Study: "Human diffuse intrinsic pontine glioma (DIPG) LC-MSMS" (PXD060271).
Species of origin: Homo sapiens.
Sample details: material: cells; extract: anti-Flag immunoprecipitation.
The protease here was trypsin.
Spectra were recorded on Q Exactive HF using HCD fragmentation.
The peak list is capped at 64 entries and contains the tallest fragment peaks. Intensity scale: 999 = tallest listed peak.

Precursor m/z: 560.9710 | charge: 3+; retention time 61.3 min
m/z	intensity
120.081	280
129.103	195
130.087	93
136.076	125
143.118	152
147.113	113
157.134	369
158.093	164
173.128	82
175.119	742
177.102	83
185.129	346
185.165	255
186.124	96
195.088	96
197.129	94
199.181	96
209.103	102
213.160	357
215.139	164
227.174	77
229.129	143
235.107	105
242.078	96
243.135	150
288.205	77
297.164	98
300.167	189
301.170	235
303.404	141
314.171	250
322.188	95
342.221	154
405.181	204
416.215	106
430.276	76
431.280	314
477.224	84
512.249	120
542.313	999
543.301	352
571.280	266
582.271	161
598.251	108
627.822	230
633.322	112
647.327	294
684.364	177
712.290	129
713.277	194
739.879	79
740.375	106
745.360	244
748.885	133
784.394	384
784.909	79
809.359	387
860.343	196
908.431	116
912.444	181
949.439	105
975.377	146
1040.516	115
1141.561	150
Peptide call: LAELLTQQHGLQC[Propionamide]R
Chance of being right: 75%
Alternative assignments: other 25%
Measured neutral mass: 1679.891 Da
Peak labels:
120.081	280	unknown
129.103	195	unknown
130.087	93	unknown
136.076	125	unknown
143.118	152	unknown
147.113	113	unknown
157.134	369	a2
158.093	164	y1-NH3
173.128	82	unknown
175.119	742	y1
177.102	83	unknown
185.129	346	b2
185.165	255	unknown
186.124	96	unknown
195.088	96	unknown
197.129	94	unknown
199.181	96	unknown
209.103	102	unknown
213.160	357	unknown
215.139	164	unknown
227.174	77	unknown
229.129	143	unknown
235.107	105	unknown
242.078	96	unknown
243.135	150	unknown
288.205	77	unknown
297.164	98	unknown
300.167	189	unknown
301.170	235	unknown
303.404	141	unknown
314.171	250	b3
322.188	95	unknown
342.221	154	unknown
405.181	204	unknown
416.215	106	unknown
430.276	76	unknown
431.280	314	unknown
477.224	84	y3
512.249	120	unknown
542.313	999	unknown
543.301	352	unknown
571.280	266	y9++
582.271	161	unknown
598.251	108	unknown
627.822	230	y10++
633.322	112	unknown
647.327	294	y5
684.364	177	y11++
712.290	129	unknown
713.277	194	unknown
739.879	79	y12-H2O++
740.375	106	y12-NH3++
745.360	244	unknown
748.885	133	y12++
784.394	384	y6
784.909	79	unknown
809.359	387	unknown
860.343	196	unknown
908.431	116	unknown
912.444	181	y7
949.439	105	unknown
975.377	146	unknown
1040.516	115	unknown
1141.561	150	y9